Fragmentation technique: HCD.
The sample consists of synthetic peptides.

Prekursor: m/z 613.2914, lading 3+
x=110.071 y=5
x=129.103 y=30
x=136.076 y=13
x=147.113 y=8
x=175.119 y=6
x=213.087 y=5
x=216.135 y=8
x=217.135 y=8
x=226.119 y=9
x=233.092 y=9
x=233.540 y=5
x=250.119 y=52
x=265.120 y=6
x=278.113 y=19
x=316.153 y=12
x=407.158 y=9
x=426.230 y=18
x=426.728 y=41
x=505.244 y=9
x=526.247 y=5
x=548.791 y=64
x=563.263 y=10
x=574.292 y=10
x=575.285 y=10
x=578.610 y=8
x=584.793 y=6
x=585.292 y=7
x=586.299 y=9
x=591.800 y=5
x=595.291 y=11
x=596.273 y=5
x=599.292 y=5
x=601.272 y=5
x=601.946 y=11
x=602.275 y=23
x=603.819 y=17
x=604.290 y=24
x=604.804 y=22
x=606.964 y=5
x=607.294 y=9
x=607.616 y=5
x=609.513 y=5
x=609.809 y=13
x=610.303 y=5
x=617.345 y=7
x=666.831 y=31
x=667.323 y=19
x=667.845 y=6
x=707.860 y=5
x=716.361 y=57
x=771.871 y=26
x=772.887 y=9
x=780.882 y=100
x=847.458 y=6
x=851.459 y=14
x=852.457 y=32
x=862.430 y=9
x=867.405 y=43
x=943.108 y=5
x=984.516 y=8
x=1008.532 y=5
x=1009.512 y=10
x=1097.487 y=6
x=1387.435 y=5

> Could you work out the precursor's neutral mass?
Taking the proton mass 1.00728 off the m/z and then multiplying by 3 gives 1836.852 Da.

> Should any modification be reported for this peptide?
Negative.

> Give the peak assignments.
175.119 → y1 +R
847.458 → y6
984.516 → y7 +H
574.292 → y8++ +Y
609.809 → y9++ +A
666.831 → y10++ +N
716.361 → y11++ +V
780.882 → y12++ +E
862.430 → y13++ +Y
575.285 → y13+++
278.113 → b2 +NY
407.158 → b3 +E
707.860 → y11-NH3++
771.871 → y12-H2O++
250.119 → a2
607.294 → prec-H2O+++
607.616 → prec-NH3+++
110.071 → H immonium
136.076 → Y immonium

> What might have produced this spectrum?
{"NYEVNAYHQETWKR": "99%"}